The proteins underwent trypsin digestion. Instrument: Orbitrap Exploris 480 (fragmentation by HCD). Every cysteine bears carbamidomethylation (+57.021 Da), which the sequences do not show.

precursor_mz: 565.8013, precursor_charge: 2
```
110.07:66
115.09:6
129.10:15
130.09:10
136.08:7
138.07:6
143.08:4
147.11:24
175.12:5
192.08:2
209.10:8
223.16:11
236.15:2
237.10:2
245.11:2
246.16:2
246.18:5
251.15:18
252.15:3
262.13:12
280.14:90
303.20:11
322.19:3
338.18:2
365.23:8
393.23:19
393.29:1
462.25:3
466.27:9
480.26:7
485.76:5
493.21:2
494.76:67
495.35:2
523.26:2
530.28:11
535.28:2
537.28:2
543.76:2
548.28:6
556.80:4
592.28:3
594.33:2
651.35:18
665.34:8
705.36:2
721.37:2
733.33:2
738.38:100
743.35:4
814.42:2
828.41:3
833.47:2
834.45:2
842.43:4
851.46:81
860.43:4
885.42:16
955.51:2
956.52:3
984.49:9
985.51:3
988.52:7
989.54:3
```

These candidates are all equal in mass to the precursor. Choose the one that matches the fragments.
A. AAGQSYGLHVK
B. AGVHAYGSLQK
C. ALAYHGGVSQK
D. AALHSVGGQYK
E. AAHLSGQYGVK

Option E, AAHLSGQYGVK. Matched ions (b and y): 8 for A, 4 for B, 3 for C, 10 for D and 19 for E.

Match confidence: 99%
Peak labels: 110.07 -> imm. H, 115.09 -> a(2), 129.10 -> y(1)-H2O, 130.09 -> y(1)-NH3, 136.08 -> imm. Y, 143.08 -> b(2), 147.11 -> y(1), 209.10 -> internal AH, 223.16 -> internal HL-CO, 246.18 -> y(2), 251.15 -> internal HL, 262.13 -> b(3)-H2O, 280.14 -> b(3), 303.20 -> y(3), 322.19 -> internal AHL, 338.18 -> internal HLS, 365.23 -> a(4), 393.23 -> b(4), 462.25 -> b(5)-H2O, 466.27 -> y(4), 480.26 -> b(5), 485.76 -> y(9)-H2O++, 494.76 -> y(9)++, 530.28 -> y(10)++, 537.28 -> b(6), 556.80 -> parent-H2O++, 594.33 -> y(5), 651.35 -> y(6), 665.34 -> b(7), 738.38 -> y(7), 851.46 -> y(8), 885.42 -> b(9), 984.49 -> b(10), 988.52 -> y(9)